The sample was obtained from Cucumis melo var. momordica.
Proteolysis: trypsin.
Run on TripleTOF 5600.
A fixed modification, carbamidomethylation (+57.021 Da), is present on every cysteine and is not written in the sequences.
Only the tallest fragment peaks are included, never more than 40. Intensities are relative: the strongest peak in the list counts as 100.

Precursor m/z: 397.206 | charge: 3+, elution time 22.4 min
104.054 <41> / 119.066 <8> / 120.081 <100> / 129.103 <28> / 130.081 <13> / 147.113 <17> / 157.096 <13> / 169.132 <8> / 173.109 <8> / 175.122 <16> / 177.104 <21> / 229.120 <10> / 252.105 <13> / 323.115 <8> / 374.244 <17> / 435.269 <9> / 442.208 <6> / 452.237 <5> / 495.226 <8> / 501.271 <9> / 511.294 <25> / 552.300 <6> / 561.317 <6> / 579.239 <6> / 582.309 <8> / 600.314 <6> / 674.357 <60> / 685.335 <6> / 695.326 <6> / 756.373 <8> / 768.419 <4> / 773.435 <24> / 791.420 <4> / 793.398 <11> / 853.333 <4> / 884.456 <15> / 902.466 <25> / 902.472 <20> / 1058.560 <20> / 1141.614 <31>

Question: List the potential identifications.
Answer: MGVEVYHNLK (very strong)

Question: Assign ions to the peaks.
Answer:
104.054,Imm-M
129.103,y1-H2O
147.113,y1
374.244,y3
501.271,y8++
511.294,y4
674.357,y5
773.435,y6
884.456,y7-H2O
902.472,y7
1058.560,y9

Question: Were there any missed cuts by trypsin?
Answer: None were missed.